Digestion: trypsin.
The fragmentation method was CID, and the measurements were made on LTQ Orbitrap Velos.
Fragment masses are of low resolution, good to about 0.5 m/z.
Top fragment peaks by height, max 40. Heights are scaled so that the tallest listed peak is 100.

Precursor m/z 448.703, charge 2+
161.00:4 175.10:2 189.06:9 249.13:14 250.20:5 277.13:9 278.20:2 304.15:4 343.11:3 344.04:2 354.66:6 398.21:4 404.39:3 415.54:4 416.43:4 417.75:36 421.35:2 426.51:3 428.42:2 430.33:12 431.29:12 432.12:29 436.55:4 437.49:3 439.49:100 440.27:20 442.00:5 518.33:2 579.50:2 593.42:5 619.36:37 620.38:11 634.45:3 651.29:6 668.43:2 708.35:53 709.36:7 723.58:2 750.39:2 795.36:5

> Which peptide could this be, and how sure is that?
TSGPDYEK, confident, 99%

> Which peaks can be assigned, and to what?
161.00,a2+
189.06,b2+
343.11,b4+
354.66,y6++
398.21,y7++
439.49,precursor-H2O++
651.29,y5+
708.35,y6+
709.36,y6+ M+1
750.39,b7+
795.36,y7+

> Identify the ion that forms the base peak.
The peak at m/z 439.49 is the ion precursor-H2O++, which here means the whole peptide after loss of water.